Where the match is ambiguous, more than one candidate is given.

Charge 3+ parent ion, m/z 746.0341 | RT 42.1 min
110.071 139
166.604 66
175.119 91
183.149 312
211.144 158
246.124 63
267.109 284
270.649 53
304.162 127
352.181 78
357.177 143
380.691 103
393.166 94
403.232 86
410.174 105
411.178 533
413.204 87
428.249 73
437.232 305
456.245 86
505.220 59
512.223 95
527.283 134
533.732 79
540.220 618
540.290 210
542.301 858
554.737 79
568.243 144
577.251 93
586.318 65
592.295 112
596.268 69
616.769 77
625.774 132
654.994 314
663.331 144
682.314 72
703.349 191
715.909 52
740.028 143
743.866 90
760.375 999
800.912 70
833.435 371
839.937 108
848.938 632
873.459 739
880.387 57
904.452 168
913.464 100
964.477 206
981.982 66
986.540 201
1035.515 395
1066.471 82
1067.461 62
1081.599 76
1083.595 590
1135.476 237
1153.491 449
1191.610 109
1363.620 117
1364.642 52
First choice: SWHEPLSDGGSPILGYHVER, probability 0.99
Formula: C100H146N28O31
Intensity explained: 80%
Bonds covered: 15 of 19
Protein match: Titin (TTN, Q8WZ42)
Protein's organism: Homo sapiens
Order not fixed by the main ion series: S1-W2, P5-L6, S7-G9
Labelled peaks: 760.375: y6 | 542.301: y9^2 | 873.459: y7 | 848.938: y16^2 | 540.220: b4 | 1083.595: y9 | 411.178: b3 | 1153.491: b11 | 654.994: y18^3 | 183.149: internal PL-CO | 437.232: y7^2 | 267.109: internal HE | 1135.476: b11-H2O | 540.290: y4 | 986.540: y8 | 703.349: y5 | 904.452: y17-H2O^2 | 211.144: internal PL | 568.243: b11-H2O^2 | 740.028: precursor-H2O^3 | 110.071: H immonium | 625.774: b12^2 | 304.162: y2 | 1363.620: b13 | 839.937: y16-H2O^2 | 380.691: y6^2 | 913.464: y17^2 | 512.223: a4 | 393.166: b3-H2O | 577.251: b11^2 | 175.119: y1 | 743.866: y14^2 | 413.204: internal PLSD | 403.232: y3 | 1066.471: b10 | 533.732: b10^2 | 352.181: y5^2 | 616.769: b12-H2O^2 | 682.314: b13^2 | 981.982: y18^2 | 246.124: a2 | 505.220: b9^2 | 270.649: y4^2

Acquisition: The origin of the sample is Homo sapiens. Recorded for this sample: clinical group: histologically normal; time: adult; material: heart; extract: basic reversed-phase peptide fractionation; method: basic reversed-phase fractionation, LTQ Orbitrap Velos; fraction: 10. The data were collected using HCD fragmentation.